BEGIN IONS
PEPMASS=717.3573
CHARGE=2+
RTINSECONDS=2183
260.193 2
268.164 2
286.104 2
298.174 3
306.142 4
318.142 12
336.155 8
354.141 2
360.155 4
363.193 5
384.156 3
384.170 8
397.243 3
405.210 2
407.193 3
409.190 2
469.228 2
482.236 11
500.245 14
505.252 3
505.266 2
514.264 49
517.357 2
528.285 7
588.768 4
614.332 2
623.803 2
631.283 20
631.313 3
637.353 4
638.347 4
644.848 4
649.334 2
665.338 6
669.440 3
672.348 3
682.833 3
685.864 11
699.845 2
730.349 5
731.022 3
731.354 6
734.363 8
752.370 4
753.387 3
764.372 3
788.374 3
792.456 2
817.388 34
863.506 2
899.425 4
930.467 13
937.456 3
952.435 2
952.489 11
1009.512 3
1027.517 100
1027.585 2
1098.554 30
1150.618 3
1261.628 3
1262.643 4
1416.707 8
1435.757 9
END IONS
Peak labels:
* 363.193 = y3
* 500.245 = y4
* 631.283 = y5
* 730.349 = y6
* 817.388 = y7
* 409.190 = y7^2
* 930.467 = y8
* 1027.517 = y9
* 514.264 = y9^2
* 1098.554 = y10
* 1261.628 = y11
* 631.313 = y11^2
* 336.155 = b3
* 407.193 = b4
* 482.236 = y4-H2O
* 1009.512 = y9-H2O
* 505.266 = y9-H2O^2
* 318.142 = b3-H2O
* 298.174 = internal PLS
* 354.141 = internal HSE
* 397.243 = internal PLSV
* 528.285 = internal PLSVM
* 665.338 = internal PLSVMH
Top candidate: ATYAPLSVMHSEK
Posterior probability: 99%
Formula: C63H100N16O20S; Calculated monoisotopic mass: 1432.7021 Da; Error: -1.4 ppm; Intensity explained: 67%; Bond coverage: 9 of 12; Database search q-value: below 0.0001

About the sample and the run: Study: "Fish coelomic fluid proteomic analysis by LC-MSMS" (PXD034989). The protease here was trypsin. Recorded on timsTOF Pro.